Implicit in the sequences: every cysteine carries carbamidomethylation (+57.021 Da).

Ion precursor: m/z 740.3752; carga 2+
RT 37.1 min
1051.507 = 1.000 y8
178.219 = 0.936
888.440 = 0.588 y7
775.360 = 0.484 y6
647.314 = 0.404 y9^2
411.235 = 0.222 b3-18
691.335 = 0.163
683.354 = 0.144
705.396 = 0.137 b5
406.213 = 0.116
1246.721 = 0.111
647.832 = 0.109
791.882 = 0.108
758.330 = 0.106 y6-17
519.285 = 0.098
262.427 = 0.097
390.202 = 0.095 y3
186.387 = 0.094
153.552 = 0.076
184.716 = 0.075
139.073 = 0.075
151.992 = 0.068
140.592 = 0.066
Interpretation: VSK[GG]YIQEQNEK
Chance of being right: 0.99
PTMs: a diglycine remnant of ubiquitin on K3; Molecular formula: C63H102N18O23; Monoisotopic mass: 1478.7365 Da; Intensity explained: 57%; Bond coverage: 5 of 10; Source protein: Golgin subfamily A member 7 (GOLGA7, Q7Z5G4); Order taken from the database: V1-S2, Q6-Q8, N9-K11

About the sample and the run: Biological source: Homo sapiens. Sample details: strain: HEK293T; material: cells; genotype: mysterin wild type overexpression; extract: K-ε-GG ubiquitin remnant peptide enrichment. The protein sample was treated with trypsin for digestion. The instrument in this experiment was Orbitrap Fusion Lumos; ions were fragmented by HCD.